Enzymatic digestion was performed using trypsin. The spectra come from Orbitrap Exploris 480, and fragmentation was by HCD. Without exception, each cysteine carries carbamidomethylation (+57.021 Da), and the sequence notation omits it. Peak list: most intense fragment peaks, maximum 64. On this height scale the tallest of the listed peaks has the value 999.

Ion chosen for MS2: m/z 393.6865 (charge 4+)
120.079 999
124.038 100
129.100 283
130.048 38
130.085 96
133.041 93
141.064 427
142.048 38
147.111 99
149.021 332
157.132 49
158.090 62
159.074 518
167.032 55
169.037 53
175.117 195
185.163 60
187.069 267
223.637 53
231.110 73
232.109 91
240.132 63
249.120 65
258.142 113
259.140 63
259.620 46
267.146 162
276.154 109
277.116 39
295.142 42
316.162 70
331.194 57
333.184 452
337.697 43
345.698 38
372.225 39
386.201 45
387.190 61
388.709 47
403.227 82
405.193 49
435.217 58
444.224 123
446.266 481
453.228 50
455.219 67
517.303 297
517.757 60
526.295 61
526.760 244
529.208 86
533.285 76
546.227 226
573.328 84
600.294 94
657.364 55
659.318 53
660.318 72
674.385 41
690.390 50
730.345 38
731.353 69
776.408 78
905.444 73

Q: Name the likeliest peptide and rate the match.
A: GEGEFFEDKKEEK (confidence 0.99)

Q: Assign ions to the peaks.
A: y1 = 147.111, y2 = 276.154, y3 = 405.193, y4 = 533.285, y4++ = 267.146, y5++ = 331.194, y6 = 776.408, y6++ = 388.709, y7 = 905.444, y7++ = 453.228, y8++ = 526.760, y9++ = 600.294, b2 = 187.069, y1-H2O = 129.100, y1-NH3 = 130.085, y2-H2O = 258.142, y3-H2O = 387.190, y7-H2O++ = 444.224, y8-H2O++ = 517.757, a2 = 159.074, internal-EF-CO = 249.120, internal-EF = 277.116, internal-FF = 295.142, F immonium = 120.079

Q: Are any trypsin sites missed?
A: 2 left uncut: after K9 and K10.